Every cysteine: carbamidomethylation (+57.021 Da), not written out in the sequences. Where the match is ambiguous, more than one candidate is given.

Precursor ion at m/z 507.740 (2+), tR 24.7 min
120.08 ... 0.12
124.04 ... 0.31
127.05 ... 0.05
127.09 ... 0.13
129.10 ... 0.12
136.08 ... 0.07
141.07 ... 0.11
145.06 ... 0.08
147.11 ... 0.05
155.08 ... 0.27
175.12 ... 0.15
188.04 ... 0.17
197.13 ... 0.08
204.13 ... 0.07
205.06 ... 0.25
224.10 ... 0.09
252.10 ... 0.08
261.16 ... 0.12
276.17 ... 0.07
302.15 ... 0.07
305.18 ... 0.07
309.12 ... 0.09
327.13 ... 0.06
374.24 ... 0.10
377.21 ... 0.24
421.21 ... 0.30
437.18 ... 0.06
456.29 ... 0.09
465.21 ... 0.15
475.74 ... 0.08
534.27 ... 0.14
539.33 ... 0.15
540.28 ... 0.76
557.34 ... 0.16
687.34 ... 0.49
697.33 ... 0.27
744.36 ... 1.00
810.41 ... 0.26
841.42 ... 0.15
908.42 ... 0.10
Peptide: GM[Oxidation]IYCLGGK
Confidence: high, 99%
PTMs: oxidation on M2
Calculated mass: 1013.4674 Da
Matched intensity: 23%
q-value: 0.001
Species: Homo sapiens
Precursor neutral mass: 1013.465 Da
Order not shown by the fragments: G1-M2
Fragment assignments:
- 129.10: y1-18
- 136.08: Imm-Y
- 141.07: b2-64
- 147.11: y1
- 204.13: y2
- 205.06: b2
- 261.16: y3
- 374.24: y4
- 475.74: p-64(2+)
- 534.27: y5
- 697.33: y6
- 810.41: y7
Probable second peptide in the scan: SRVITVDGNICTGK [z=3] - y3 305.18, b4 456.29, y4 465.21, b5 557.34

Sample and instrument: The sample analysed here came from Homo sapiens. Recorded for this sample: material: right atrium biopsy; clinical group: mitral valve regurgitation; fraction: 12. The sample was digested using trypsin. How were the spectra acquired? On Q Exactive, using HCD.